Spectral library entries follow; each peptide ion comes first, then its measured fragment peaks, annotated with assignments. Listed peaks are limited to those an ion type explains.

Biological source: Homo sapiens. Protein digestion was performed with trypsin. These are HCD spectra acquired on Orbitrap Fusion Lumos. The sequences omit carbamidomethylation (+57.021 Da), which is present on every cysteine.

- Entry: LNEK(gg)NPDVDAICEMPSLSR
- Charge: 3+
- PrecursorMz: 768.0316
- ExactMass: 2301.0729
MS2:
x:1323.650 | relInt:10 | ann:b(11)
x:1278.588 | relInt:15 | ann:y(11)
x:1210.566 | relInt:18 | ann:b(10)
x:1163.565 | relInt:8 | ann:y(10)
x:1092.513 | relInt:25 | ann:y(9)
x:979.434 | relInt:100 | ann:y(8)
x:819.404 | relInt:31 | ann:y(7)
x:801.401 | relInt:9 | ann:y(7)-H2O
x:713.361 | relInt:20 | ann:b(5)
x:690.361 | relInt:34 | ann:y(6)
x:605.783 | relInt:7 | ann:b(10)^2
x:559.320 | relInt:66 | ann:y(5)
x:542.299 | relInt:8 | ann:y(5)-NH3
x:427.181 | relInt:9 | ann:int PDVD
x:357.182 | relInt:8 | ann:b(3)
x:290.080 | relInt:16 | ann:int CE
x:280.165 | relInt:7 | ann:y(5)^2
x:228.135 | relInt:12 | ann:b(2)
x:213.087 | relInt:8 | ann:int PD
Estimated confidence: secure, 99%

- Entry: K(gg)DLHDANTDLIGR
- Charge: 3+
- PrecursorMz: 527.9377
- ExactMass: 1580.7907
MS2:
x:974.486 | relInt:34 | ann:y(9)
x:859.465 | relInt:15 | ann:y(8)
x:788.429 | relInt:41 | ann:y(7)
x:771.410 | relInt:15 | ann:y(7)-NH3
x:674.386 | relInt:41 | ann:y(6)
x:603.816 | relInt:30 | ann:y(11)-H2O^2
x:573.337 | relInt:82 | ann:y(5)
x:562.753 | relInt:28 | ann:b(9)^2
x:556.283 | relInt:16 | ann:y(10)^2
x:547.769 | relInt:21 | ann:y(10)-NH3^2
x:522.269 | relInt:21 | ann:precursor-NH3^3
x:458.310 | relInt:100 | ann:y(4)
x:454.715 | relInt:18 | ann:b(7)^2
x:397.694 | relInt:28 | ann:b(6)^2
x:362.175 | relInt:25 | ann:b(5)^2
x:345.225 | relInt:86 | ann:y(3)
x:232.140 | relInt:53 | ann:y(2)
x:175.118 | relInt:24 | ann:y(1)
Estimated confidence: secure, 99%

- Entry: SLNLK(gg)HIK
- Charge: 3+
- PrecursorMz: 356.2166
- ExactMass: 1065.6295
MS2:
x:752.478 | relInt:8 | ann:y(5)
x:639.396 | relInt:13 | ann:y(4)
x:433.763 | relInt:6 | ann:y(6)^2
x:397.255 | relInt:19 | ann:y(3)
x:376.739 | relInt:5 | ann:y(5)^2
x:260.196 | relInt:11 | ann:y(2)
x:201.122 | relInt:10 | ann:b(2)
x:183.113 | relInt:8 | ann:b(2)-H2O
x:173.128 | relInt:100 | ann:a(2)
x:147.112 | relInt:20 | ann:y(1)
x:130.086 | relInt:12 | ann:y(1)-NH3
x:129.102 | relInt:17 | ann:y(1)-H2O
x:110.071 | relInt:10 | ann:H immonium
Estimated confidence: secure, 99%

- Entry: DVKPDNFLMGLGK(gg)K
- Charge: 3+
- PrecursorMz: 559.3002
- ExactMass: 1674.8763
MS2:
x:929.476 | relInt:21 | ann:b(8)
x:816.391 | relInt:67 | ann:b(7)
x:799.368 | relInt:10 | ann:b(7)-NH3
x:747.421 | relInt:77 | ann:y(6)
x:669.324 | relInt:39 | ann:b(6)
x:616.379 | relInt:100 | ann:y(5)
x:446.273 | relInt:26 | ann:y(3)
x:389.253 | relInt:9 | ann:y(2)
x:187.109 | relInt:7 | ann:a(2)
x:147.112 | relInt:7 | ann:y(1)
Estimated confidence: secure, 98%